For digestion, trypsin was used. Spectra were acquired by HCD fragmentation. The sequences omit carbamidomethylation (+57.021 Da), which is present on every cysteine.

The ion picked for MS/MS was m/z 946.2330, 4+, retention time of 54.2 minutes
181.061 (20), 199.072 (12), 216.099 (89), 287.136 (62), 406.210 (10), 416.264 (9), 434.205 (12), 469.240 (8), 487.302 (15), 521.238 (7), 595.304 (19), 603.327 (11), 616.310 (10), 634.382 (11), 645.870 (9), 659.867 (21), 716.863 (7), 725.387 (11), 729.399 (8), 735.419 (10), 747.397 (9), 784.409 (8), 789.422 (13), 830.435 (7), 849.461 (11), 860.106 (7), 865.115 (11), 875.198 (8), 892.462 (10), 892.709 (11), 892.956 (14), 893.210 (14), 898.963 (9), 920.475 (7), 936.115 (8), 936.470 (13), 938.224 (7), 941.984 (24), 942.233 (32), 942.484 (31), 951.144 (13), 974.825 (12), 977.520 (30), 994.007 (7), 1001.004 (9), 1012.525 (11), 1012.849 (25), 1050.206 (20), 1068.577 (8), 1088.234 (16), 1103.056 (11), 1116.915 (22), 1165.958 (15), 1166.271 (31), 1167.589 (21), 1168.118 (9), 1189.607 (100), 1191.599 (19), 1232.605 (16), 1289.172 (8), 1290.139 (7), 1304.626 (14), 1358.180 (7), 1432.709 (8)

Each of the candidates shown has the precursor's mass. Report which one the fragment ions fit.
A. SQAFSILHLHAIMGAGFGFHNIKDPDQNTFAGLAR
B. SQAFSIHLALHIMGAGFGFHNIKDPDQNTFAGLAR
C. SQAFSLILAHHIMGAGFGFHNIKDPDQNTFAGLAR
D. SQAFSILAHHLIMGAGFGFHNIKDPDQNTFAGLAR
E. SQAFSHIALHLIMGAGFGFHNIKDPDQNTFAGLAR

Result: C, SQAFSLILAHHIMGAGFGFHNIKDPDQNTFAGLAR. Number of matched b and y ions: 28 for A, 27 for B, 31 for C, 28 for D and 26 for E.

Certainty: 99%
Fragment annotation:
416.264 → y4
487.302 → y5
634.382 → y6
735.419 → y7
849.461 → y8
977.520 → y9
1189.607 → y11
595.304 → y11^2
1304.626 → y12
1432.709 → y13
716.863 → y13^2
830.435 → y15^2
898.963 → y16^2
1001.004 → y18^2
1103.056 → y20^2
1232.605 → y23^2
951.144 → y26^3
974.825 → y27^3
1012.525 → y28^3
1116.915 → y31^3
892.462 → y33^4
216.099 → b2
287.136 → b3
434.205 → b4
521.238 → b5
747.397 → b7
1068.577 → b10
603.327 → b11^2
659.867 → b12^2
725.387 → b13^2
789.422 → b15^2
865.115 → b24^3
1050.206 → b29^3
199.072 → b2-17
616.310 → b6-18
729.399 → b7-18
406.210 → a4
941.984 → prec-17^4
892.709 → y33^4 13C
892.956 → y33^4 13C2
893.210 → y33^4 13C3
942.233 → prec-17^4 13C
942.484 → prec-17^4 13C2